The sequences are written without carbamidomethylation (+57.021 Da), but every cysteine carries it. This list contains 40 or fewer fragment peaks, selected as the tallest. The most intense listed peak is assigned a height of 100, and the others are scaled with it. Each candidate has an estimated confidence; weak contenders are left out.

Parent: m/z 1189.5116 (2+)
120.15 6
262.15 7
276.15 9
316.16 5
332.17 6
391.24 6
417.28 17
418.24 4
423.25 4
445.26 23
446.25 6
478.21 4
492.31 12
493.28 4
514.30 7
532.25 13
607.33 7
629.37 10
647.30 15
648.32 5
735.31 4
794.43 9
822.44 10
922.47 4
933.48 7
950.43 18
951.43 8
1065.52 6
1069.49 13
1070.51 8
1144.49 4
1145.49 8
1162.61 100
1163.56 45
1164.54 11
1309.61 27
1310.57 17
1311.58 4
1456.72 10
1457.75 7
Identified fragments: y2 +SR 262.15, y3 +E 391.24, y4 +T 492.31, y5 +D 607.33, y6 +Q 735.31, y7 +S 822.44, y8 +Q 950.43, y9 +D 1065.52, y10 +P 1162.61, y11 +F 1309.61, y12 +F 1456.72, b3 +(-17.03)-QGY 332.17, b4 +L 445.26, b5 +S 532.25, b6 +D 647.30, b7 +F 794.43, b8 +Q 922.47, b9 +F 1069.49, y8-NH3 933.48, y10-H2O 1144.49, y10-NH3 1145.49, b5-H2O 514.30, b6-H2O 629.37, a4 417.28, imm. F 120.15, b4 M+1 446.25, y4 M+1 493.28, b6 M+1 648.32, y8 M+1 951.43, b9 M+1 1070.51, y10 M+1 1163.56, y11 M+1 1310.57, y12 M+1 1457.75
Sequences that fit: {"(-17.03)-QGYLSDFQFFPDQSQDTESR": 0.99}
Monoisotopic mass: 2377.0135 Da | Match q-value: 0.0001

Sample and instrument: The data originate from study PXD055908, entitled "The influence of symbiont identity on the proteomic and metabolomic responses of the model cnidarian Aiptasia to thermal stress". Organism: Exaiptasia diaphana. Recorded for this sample: material: host tissue fraction (symbionts removed). The digestion used trypsin. Spectra from Orbitrap Fusion Lumos, fragmentation method HCD. Fragment tolerance: 0.5 m/z.